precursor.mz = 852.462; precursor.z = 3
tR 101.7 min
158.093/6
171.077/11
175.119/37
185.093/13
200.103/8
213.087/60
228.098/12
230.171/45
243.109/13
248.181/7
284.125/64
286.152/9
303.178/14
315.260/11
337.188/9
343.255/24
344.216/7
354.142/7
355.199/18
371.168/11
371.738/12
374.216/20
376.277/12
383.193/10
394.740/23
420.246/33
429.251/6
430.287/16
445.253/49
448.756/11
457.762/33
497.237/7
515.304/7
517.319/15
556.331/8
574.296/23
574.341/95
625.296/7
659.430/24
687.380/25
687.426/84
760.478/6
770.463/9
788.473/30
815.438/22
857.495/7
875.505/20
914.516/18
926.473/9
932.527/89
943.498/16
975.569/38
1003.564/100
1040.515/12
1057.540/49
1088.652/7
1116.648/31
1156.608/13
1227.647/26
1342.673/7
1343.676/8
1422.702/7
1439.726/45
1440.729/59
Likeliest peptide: [TMT6plex]-LSSGLTSGALPDAVNQQLEAAQR - high, 99%
Mods: a TMT 6/10/11-plex tag on the N-terminus
Chemical formula: C105[13C]4H184N31[15N]O38
Intensity explained: 86%
Source protein: Dystonin (Dst, Q91ZU6)
Location: 4690-4712
Taxon: Mus musculus
Precursor neutral mass: 2554.364 Da
Order not shown by the fragments: none
Fragment annotation:
1003.564  b9
574.341  b4
932.527  b8
687.426  b5
284.125  internal PDA
213.087  internal PD
1440.729  y13 isotope
1057.540  y9
445.253  y4
230.171  tag ion
1439.726  y13
975.569  a9
175.119  y1
1116.648  b10
788.473  b6
1227.647  y11
687.380  y6
659.430  a5
343.255  b1
574.296  y5
815.438  y7
875.505  b7
374.216  y3
914.516  b8-H2O
943.498  y8
430.287  b2
517.319  b3
303.178  y2
185.093  internal PD-CO
243.109  internal NQ
1156.608  y10
1040.515  y9-NH3
315.260  a1
371.168  internal NQQ
383.193  internal PDAV
770.463  b6-H2O
926.473  y8-NH3
286.152  y2-NH3
1343.676  y12 isotope
556.331  b4-H2O
200.103  internal AQ
1342.673  y12
625.296  internal PDAVNQ
1088.652  a10
857.495  b7-H2O
1422.702  y13-NH3
497.237  internal PDAVN
760.478  a6
158.093  y1-NH3

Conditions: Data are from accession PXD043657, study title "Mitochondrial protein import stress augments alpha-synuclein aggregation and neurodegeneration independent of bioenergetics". The analysed material came from Mus musculus. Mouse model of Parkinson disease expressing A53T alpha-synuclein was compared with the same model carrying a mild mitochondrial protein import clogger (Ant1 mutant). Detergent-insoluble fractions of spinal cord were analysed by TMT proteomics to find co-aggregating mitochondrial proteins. Sample details: material: spinal cord, Triton X-100 insoluble fraction; extract: 0.5% Triton X-100 insoluble fraction. The proteins had been digested by trypsin. Spectrometer: Orbitrap Fusion Lumos.